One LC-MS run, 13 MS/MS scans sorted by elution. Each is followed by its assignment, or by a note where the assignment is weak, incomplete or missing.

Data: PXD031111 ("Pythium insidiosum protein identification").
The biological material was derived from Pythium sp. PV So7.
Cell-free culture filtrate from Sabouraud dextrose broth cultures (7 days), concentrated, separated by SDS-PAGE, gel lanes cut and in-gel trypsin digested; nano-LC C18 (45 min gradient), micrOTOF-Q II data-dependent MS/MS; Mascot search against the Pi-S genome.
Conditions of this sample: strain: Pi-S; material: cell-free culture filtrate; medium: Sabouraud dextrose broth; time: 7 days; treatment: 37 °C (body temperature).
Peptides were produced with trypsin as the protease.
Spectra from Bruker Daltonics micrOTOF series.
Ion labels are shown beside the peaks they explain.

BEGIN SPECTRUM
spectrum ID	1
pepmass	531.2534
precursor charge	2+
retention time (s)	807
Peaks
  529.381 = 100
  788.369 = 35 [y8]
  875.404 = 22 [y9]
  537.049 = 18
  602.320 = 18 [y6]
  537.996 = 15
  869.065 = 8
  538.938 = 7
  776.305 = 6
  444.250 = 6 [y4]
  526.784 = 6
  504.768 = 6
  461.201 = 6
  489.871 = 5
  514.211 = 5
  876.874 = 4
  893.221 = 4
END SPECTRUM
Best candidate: WSGEASPAEK, high, 90%
Protein: Apple domain-containing protein (P43SY_009995, A0AAD5Q515)
Measured neutral mass: 1060.492 Da
Residues whose order the peaks leave open: G3-E4, A5-S6, P7-K10

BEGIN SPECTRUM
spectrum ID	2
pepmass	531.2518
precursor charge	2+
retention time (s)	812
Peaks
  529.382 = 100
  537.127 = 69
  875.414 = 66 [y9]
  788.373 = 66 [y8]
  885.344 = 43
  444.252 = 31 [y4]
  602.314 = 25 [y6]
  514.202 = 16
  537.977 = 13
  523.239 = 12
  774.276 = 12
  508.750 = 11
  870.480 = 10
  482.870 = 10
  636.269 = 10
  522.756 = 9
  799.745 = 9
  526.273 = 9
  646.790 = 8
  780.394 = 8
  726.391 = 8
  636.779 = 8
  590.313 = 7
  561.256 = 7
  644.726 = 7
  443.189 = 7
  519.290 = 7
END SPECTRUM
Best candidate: WSGEASPAEK, high, 90%
Protein: Apple domain-containing protein (P43SY_009995, A0AAD5Q515)
Measured neutral mass: 1060.489 Da
Residues whose order the peaks leave open: G3-E4, A5-S6, P7-K10

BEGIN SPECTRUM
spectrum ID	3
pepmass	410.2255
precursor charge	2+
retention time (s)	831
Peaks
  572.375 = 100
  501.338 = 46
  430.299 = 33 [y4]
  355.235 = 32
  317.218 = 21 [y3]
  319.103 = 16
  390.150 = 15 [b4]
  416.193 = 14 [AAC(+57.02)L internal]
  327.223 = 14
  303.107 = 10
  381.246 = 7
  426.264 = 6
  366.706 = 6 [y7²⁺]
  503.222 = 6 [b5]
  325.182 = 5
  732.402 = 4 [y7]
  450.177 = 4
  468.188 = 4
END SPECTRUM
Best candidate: SAAC(+57.02)LIGK, very low, 35%; other, moderate, 65%
Measured neutral mass: 818.436 Da

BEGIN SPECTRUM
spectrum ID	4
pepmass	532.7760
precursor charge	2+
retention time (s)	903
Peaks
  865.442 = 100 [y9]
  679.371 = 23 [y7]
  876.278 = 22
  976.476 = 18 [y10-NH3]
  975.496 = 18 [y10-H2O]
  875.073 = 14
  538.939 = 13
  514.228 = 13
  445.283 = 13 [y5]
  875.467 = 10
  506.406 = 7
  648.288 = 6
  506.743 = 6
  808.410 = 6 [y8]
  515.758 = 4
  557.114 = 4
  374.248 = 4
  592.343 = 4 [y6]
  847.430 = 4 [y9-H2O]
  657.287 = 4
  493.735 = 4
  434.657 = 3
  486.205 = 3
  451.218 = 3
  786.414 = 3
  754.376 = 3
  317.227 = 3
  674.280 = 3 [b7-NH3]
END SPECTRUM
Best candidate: AQGESFAGVAK, very high, 99%
Protein: Flavodoxin-like domain-containing protein (P43SY_005798, A0AAD5MJB6)
Measured neutral mass: 1063.537 Da
Residues whose order the peaks leave open: A1-Q2, A7-K11

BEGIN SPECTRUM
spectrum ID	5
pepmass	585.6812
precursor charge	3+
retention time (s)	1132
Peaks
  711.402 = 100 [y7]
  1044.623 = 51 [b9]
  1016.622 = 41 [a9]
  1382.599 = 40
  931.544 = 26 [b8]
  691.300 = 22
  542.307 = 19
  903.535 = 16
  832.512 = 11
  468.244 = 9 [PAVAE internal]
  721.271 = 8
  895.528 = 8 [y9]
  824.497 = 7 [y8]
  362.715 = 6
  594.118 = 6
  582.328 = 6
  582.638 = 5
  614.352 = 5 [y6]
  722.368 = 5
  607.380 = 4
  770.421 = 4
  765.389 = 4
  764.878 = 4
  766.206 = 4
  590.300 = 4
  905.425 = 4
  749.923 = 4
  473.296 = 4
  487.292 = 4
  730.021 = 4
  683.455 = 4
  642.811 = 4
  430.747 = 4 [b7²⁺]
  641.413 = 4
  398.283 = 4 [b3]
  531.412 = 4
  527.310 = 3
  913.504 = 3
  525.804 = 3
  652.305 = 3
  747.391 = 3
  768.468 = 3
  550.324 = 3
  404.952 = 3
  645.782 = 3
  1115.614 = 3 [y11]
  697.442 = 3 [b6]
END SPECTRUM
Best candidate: RIKELGYALPAVAEPK, high, 90%
Protein: Endoribonuclease L-PSP/chorismate mutase-like domain-containing protein (P43SY_005831, A0AAD5LQT4)
Measured neutral mass: 1754.022 Da
Residues whose order the peaks leave open: R1-K3, E4-L5, A11-K16

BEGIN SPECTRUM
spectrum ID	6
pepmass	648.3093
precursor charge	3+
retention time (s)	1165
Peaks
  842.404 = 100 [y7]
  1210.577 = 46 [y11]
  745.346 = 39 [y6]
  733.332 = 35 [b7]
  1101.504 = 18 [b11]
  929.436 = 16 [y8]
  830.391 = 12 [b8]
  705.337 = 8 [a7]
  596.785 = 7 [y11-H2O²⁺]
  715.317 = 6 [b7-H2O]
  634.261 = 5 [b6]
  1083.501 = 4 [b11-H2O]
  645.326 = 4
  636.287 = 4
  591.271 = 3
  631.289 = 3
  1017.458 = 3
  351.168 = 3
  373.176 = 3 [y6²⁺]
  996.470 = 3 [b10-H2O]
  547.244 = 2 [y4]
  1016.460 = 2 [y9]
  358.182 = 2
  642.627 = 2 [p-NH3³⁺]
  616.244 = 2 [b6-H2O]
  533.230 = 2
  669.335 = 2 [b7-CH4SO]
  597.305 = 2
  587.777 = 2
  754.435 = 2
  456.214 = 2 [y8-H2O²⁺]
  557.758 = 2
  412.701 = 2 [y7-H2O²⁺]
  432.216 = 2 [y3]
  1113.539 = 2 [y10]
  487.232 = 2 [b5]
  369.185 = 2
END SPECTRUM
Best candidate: AAGWTM(+15.99)VPPSSPPTDEQR, very high, 99%
Protein: Elicitin (P43SY_003512, A0AAD5L9D0)
Measured neutral mass: 1941.906 Da
Residues whose order the peaks leave open: A1-T5, P13-T14, E16-R18

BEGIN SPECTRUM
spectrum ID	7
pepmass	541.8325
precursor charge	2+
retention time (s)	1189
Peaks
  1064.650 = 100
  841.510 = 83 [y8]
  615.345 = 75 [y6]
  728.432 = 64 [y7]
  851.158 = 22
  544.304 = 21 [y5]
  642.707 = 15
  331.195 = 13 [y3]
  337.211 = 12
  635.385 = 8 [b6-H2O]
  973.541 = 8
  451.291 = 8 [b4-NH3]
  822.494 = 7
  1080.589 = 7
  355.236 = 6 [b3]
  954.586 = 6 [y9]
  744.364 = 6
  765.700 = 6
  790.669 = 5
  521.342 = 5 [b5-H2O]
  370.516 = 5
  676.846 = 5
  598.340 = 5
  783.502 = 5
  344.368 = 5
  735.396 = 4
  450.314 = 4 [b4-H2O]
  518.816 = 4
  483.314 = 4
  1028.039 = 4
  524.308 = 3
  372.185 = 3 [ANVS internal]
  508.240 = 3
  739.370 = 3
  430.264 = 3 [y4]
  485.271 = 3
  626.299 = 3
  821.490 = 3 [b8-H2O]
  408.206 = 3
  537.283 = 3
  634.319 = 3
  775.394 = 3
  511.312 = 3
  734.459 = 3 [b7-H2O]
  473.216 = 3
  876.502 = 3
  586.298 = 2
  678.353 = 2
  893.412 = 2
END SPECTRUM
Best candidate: QLLLANVSPK, very high, 99%
Measured neutral mass: 1081.650 Da
Residues whose order the peaks leave open: S8-K10

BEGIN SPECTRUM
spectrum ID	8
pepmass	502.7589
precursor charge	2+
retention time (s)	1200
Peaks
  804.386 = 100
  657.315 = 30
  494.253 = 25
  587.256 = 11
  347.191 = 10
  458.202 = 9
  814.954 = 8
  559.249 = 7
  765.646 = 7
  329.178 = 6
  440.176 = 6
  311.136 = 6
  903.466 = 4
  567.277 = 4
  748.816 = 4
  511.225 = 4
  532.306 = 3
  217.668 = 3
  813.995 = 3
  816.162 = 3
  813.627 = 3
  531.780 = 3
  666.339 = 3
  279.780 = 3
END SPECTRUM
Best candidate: no confident match
Measured neutral mass: 1003.503 Da

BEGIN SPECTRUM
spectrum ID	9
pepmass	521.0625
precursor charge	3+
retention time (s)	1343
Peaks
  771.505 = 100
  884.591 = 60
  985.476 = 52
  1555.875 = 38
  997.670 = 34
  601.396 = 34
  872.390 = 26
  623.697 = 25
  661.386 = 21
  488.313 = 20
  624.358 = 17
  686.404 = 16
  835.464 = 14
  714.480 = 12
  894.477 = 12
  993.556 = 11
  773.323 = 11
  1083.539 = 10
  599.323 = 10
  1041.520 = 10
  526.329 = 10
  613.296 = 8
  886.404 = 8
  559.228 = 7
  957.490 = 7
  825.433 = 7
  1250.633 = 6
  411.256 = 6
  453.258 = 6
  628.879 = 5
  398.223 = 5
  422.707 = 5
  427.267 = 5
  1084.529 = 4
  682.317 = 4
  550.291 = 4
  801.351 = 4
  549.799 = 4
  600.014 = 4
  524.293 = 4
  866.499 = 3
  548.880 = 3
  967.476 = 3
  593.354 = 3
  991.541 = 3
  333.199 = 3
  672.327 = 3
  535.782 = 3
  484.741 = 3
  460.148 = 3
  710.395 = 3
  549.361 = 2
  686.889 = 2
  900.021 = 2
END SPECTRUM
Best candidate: none found
Measured neutral mass: 1560.166 Da

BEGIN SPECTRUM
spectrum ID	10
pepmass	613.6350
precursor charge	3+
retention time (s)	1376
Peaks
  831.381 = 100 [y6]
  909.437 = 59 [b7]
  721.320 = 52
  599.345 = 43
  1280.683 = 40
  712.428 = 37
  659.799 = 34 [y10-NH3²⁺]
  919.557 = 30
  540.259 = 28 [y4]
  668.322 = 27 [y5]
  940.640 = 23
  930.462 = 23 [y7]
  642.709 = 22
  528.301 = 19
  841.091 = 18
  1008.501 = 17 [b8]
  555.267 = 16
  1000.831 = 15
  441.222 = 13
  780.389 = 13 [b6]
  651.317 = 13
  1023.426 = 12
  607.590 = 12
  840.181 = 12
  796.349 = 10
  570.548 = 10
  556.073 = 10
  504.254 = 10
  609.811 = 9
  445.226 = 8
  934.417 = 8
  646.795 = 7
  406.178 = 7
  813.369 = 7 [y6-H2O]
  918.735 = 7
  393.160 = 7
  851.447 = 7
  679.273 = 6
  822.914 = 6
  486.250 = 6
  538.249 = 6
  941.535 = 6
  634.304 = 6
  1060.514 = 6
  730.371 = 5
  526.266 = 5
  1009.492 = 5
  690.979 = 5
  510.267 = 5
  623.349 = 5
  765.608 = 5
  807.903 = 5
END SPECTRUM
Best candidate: FKDIFEEVYQTEYK, high, 90%
Protein: isocitrate dehydrogenase (NADP(+)) (P43SY_006377, A0AAD5M3P2)
Measured neutral mass: 1837.883 Da
Residues whose order the peaks leave open: F1-E6, T11-K14

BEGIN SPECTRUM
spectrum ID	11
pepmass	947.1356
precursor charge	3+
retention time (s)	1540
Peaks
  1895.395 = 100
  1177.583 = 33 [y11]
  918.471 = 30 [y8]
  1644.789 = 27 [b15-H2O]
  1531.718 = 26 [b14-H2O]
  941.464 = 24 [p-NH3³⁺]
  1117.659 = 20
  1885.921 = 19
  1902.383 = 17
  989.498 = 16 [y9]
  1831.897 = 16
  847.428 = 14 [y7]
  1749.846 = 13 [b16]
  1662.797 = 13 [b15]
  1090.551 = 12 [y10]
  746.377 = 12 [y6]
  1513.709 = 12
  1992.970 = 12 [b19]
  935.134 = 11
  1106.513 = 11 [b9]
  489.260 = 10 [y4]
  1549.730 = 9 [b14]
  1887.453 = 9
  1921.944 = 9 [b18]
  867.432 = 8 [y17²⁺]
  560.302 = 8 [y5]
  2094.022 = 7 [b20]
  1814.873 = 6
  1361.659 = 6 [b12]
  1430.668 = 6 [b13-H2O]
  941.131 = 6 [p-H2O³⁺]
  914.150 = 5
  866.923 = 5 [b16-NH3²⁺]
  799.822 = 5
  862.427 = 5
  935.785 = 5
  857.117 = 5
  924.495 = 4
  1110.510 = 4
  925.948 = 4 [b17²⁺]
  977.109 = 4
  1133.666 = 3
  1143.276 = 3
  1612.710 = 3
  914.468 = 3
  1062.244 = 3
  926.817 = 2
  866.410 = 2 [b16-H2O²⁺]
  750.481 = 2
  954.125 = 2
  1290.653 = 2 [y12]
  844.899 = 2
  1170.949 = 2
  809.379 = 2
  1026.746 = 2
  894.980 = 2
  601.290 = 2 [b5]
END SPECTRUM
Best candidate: VLSDWDKDFPGTSTISTAATWADQVK, high, 90%
Protein: S1/P1 nuclease (P43SY_002586, A0AAD5LTQ2)
Measured neutral mass: 2838.385 Da
Residues whose order the peaks leave open: V1-W5, D6-F9, P10-T12, S13-T14, D23-K26

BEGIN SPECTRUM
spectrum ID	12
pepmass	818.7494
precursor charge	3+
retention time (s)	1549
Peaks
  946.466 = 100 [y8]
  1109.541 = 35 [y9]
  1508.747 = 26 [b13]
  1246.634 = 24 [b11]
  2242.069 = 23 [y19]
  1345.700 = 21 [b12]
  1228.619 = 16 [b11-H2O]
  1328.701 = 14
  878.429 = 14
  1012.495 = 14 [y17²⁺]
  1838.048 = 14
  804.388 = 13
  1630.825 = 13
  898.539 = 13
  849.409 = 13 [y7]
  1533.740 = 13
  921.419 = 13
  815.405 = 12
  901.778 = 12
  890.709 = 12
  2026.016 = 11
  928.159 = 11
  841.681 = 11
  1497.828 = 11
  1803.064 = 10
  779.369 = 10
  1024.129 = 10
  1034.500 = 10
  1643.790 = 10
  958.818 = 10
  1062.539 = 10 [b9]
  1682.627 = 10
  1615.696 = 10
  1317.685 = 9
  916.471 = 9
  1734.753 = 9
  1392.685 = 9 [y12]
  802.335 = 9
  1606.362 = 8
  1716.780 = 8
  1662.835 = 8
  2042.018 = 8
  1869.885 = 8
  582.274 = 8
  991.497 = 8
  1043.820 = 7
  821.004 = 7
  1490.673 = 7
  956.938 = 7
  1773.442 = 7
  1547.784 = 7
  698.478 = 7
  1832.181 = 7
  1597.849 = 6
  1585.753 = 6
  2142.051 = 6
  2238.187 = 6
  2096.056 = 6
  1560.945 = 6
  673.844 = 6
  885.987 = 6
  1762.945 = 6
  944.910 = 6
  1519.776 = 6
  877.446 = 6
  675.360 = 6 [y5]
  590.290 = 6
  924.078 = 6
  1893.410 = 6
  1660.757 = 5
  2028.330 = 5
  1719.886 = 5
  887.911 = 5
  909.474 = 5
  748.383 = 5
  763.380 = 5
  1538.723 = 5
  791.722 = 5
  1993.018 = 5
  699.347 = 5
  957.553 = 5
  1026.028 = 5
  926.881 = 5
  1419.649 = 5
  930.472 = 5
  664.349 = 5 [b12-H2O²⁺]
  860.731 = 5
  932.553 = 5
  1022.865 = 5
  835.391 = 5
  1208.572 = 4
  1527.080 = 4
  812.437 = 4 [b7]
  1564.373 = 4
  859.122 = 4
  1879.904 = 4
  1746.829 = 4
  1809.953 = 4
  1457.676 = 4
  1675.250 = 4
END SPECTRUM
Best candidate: IVFAPHFYSPSVYPSSYFFAK, high, 90%
Protein: Glycoside hydrolase family 5 domain-containing protein (P43SY_007086, A0AAD5Q9S7)
Measured neutral mass: 2453.226 Da
Residues whose order the peaks leave open: I1-V2, F3-A4, P5-F7, Y8-S9, P10-S11, Y17-K21

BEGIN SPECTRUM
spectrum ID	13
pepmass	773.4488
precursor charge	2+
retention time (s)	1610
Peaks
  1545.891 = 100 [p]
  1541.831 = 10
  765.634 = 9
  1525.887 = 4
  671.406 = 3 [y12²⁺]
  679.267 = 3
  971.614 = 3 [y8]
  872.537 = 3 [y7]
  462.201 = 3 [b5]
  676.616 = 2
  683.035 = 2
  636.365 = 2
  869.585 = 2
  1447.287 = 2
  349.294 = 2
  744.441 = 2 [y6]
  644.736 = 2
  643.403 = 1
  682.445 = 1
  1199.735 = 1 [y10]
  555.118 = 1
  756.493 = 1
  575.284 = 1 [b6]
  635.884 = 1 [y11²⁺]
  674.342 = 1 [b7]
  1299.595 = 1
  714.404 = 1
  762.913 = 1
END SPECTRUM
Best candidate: GFAADIVKLEEILK, high, 90%
Protein: Transaldolase (P43SY_006196, A0AAD5LJ04)
Measured neutral mass: 1544.883 Da
Residues whose order the peaks leave open: G1-F2, L9-K14